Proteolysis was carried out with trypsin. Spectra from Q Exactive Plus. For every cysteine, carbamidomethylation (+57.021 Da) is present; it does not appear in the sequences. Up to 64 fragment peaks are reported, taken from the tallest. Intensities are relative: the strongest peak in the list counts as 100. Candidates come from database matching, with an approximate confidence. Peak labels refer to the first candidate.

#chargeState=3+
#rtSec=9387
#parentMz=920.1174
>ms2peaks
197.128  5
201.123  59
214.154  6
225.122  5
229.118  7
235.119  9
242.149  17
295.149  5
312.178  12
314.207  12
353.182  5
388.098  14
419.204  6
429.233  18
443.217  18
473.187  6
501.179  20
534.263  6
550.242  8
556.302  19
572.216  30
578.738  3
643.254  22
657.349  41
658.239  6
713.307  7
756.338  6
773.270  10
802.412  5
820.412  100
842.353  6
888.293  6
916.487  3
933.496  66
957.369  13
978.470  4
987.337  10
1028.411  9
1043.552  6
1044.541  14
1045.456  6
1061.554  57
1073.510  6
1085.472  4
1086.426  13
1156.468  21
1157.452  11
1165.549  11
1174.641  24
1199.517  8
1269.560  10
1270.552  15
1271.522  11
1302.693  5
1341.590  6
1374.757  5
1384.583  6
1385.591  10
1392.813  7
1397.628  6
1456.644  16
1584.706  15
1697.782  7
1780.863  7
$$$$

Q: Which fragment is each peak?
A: 312.178: y2; 443.217: y3; 556.302: y4; 657.349: y5; 820.412: y6; 933.496: y7; 1061.554: y8; 1174.641: y9; 1302.693: y10; 1780.863: y14; 1073.510: y17++; 1165.549: y19++; 201.123: b2; 314.207: b3; 429.233: b4; 978.470: b9; 1385.591: b12; 1456.644: b13; 1584.706: b14; 1697.782: b15; 295.149: y2-NH3; 1043.552: y8-H2O; 214.154: int(QL-CO); 229.118: int(LD); 235.119: int(PH); 242.149: int(QL); 419.204: int(PSPH); 550.242: int(PSPHM); 713.307: int(PSPHMY)

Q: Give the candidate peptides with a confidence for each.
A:
1. SLLDPSPHMYEDAQLQIYTLMHR	0.99

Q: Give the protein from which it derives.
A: Regulator of G-protein signaling 17 (Rgs17, Q9QZB0), residues 162 to 184.